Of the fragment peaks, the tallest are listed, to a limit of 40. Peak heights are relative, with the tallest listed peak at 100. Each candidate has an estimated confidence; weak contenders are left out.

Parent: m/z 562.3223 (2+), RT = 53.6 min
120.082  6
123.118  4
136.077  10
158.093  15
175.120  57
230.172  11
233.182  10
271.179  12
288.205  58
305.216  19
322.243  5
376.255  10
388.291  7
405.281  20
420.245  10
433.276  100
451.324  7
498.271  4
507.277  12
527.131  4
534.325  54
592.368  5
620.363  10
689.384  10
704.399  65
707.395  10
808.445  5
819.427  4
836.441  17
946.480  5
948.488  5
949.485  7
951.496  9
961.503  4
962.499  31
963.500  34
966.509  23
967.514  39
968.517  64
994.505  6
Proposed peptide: (tmtpro)-DSLSELR (confidence 98%)
Mass error: +8.5 ppm | Observed mass: 1122.630 Da | Order taken from the database: none
Assigned peaks:
  175.120 y1
  288.205 y2
  704.399 y6
  420.245 b1
  507.277 b2
  620.363 b3
  707.395 b4
  836.441 b5
  158.093 y1-NH3
  271.179 y2-NH3
  689.384 b4-H2O
  592.368 a3
  808.445 a5
  305.216 whole tag

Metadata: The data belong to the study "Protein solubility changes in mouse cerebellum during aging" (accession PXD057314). Species of origin: Mus musculus. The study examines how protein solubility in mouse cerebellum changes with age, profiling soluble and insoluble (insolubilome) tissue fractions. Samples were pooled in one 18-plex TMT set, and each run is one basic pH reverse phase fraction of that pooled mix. Experimental condition: run type: fraction series; material: cerebellum; fraction: 42. Peptides were generated by digestion with trypsin. Peptides were fragmented with HCD and the spectra were recorded on Orbitrap Exploris 480.